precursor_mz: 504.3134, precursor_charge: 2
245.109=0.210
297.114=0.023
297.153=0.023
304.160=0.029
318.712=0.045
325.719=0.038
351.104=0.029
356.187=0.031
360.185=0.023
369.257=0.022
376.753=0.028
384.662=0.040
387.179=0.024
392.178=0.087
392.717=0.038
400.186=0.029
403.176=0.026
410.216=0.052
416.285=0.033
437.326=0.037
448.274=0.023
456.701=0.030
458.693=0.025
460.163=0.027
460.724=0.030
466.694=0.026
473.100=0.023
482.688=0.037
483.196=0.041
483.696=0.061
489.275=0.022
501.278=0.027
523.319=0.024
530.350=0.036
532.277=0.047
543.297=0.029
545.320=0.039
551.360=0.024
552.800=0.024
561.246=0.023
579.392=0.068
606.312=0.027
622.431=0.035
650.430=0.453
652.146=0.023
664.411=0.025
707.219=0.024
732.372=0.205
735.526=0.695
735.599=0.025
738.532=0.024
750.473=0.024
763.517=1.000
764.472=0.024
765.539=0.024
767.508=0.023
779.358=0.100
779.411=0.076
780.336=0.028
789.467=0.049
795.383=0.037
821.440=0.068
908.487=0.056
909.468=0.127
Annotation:
245.109  y2
369.257  b3
579.392  b5
650.430  b6
325.719  b6^2+
763.517  b7
622.431  a6
Leading candidate: IVRPIAIPE
Match confidence: 0.85
PTMs: none; Calculated mass: 1006.6175 Da; Precursor mass error: -5.2 ppm; Cleavages seen: 4 of 8; Organism: Caulobacter vibrioides; Observed mass: 1006.612 Da; Order not shown by the fragments: I1-R3, P4-I5, P8-E9

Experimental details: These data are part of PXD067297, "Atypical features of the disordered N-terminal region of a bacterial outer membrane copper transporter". Material from Caulobacter vibrioides NA1000 was analysed. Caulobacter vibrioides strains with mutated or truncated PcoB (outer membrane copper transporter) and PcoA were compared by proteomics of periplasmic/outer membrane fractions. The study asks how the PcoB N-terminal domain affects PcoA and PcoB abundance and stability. The sample: strain: NA1000; medium: PYE. Proteolysis: trypsin. The instrument used was timsTOF Pro.